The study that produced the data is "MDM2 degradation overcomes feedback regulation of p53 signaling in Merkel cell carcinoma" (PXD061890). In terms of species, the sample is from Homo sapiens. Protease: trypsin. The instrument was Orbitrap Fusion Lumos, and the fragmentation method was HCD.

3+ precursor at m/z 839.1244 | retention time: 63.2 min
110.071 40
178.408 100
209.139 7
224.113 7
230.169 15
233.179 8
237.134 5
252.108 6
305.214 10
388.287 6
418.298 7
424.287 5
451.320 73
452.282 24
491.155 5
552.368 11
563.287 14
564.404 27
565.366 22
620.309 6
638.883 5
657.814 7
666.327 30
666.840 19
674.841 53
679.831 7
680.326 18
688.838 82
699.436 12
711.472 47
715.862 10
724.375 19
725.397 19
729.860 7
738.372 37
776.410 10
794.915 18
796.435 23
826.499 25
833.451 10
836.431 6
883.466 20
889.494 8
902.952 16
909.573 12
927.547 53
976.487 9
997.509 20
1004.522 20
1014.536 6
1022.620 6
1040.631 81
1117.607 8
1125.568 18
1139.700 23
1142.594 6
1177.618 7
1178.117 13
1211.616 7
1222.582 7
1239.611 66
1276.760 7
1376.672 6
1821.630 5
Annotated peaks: {"y1 +K[+304.2071]": 451.320, "y2 +I": 564.404, "y3 +F": 711.472, "y4 +D": 826.499, "y5 +T": 927.547, "y6 +L": 1040.631, "y7 +V": 1139.700, "y8 +H": 1276.760, "y8 2+": 638.883, "b1 +[+304.2071]-F": 452.282, "b2 +I": 565.366, "b3 +C[+57.0215]": 725.397, "b4 +A": 796.435, "b5 +S": 883.466, "b6 +N": 997.509, "b7 +Q": 1125.568, "b8 +N": 1239.611, "b9 +H": 1376.672, "b9 2+": 688.838, "b10 2+ +V": 738.372, "b11 2+ +L": 794.915, "b13 2+ +TD": 902.952, "b14 2+ +F": 976.487, "y6-H2O": 1022.620, "b8-NH3": 1222.582, "b9-H2O 2+": 679.831, "b9-NH3 2+": 680.326, "b10-NH3 2+": 729.860, "b12-H2O 2+": 836.431, "a1": 424.287, "a8": 1211.616, "precursor-NH3 3+": 833.451, "int HV-CO": 209.139, "int NH-CO": 224.113, "int HV": 237.134, "int NH": 252.108, "imm H": 110.071, "tag ion": 305.214}
Shortlist: {"[+304.2071]-FIC[+57.0215]ASNQNHVLTDFIK[+304.2071]": 0.99}
Molecular formula: C101[13C]14H181N25[15N]4O31S; Monoisotopic mass: 2514.3550 Da; Explained intensity: 68%; Bond coverage: 15 of 15; Protein: Threonine synthase-like 1 (THNSL1, Q8IYQ7); Protein positions: 530-545; Measured neutral mass: 2514.351 Da; Residues whose order the peaks leave open: none